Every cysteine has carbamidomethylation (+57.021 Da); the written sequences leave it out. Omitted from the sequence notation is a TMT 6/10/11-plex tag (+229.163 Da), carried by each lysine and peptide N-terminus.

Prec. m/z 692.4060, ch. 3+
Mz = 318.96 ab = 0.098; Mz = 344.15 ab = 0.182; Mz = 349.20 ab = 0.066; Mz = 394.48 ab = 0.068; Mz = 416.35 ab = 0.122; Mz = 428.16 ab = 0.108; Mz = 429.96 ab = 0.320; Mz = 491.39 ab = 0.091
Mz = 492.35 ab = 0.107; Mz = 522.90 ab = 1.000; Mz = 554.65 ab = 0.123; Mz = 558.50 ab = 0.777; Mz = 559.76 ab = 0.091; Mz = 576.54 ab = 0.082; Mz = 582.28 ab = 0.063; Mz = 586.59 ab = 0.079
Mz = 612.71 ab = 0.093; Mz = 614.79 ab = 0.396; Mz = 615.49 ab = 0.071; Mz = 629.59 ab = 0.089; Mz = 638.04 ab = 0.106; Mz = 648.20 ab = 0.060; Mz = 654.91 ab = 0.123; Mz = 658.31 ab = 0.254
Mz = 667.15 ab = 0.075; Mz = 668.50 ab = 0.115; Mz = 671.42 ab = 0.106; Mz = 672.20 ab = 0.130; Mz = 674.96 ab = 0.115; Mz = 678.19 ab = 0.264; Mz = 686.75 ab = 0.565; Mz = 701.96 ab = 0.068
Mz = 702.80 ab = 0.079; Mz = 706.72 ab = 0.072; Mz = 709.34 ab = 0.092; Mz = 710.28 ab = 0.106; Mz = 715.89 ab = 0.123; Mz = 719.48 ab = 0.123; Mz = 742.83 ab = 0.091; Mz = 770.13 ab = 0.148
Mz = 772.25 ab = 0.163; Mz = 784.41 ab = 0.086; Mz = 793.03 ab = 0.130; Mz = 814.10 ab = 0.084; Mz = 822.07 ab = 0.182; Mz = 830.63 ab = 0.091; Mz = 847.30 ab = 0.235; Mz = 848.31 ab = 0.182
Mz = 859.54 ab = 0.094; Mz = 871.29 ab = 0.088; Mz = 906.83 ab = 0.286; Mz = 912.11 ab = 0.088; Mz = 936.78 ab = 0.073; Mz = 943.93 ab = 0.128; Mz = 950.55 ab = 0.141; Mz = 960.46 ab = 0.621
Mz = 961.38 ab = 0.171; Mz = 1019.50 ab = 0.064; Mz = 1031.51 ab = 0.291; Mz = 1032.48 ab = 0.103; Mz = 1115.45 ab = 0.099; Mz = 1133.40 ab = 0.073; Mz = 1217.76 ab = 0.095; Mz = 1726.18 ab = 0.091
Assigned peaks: y(3) (318.96) | y(8) (847.30) | y(9) (960.46) | y(10) (1031.51) | y(11) (1217.76) | b(3)^2 (394.48) | b(4)^2 (429.96) | b(5)^2 (522.90) | b(6) (1115.45) | b(6)^2 (558.50) | b(7)^2 (614.79) | b(8)^2 (658.31) | b(9)^2 (715.89) | b(10)^2 (772.25) | y(13)-H2O^2 (671.42) | prec-H2O^3 (686.75) | y(9) M+1 (961.38) | y(10) M+1 (1032.48)
Hits:
* KEAAWAISNLTISGR | almost certain
PTMs: only the fixed ones
Calculated mass: 2074.1941 Da
Mass error: +1.0 ppm
Cleavages seen: 9 of 14
Observed mass: 2074.196 Da
Stretches of unproven order: K1-A3, T11-I12, S13-R15

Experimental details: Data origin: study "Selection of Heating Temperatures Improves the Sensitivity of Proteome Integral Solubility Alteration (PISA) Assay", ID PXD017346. Sample species: Homo sapiens. Recorded for this sample: material: cell line lysate. enzyme=trypsin. Spectra were recorded on Orbitrap Fusion using CID fragmentation. The fragment scans are low resolution (about ±0.5 m/z).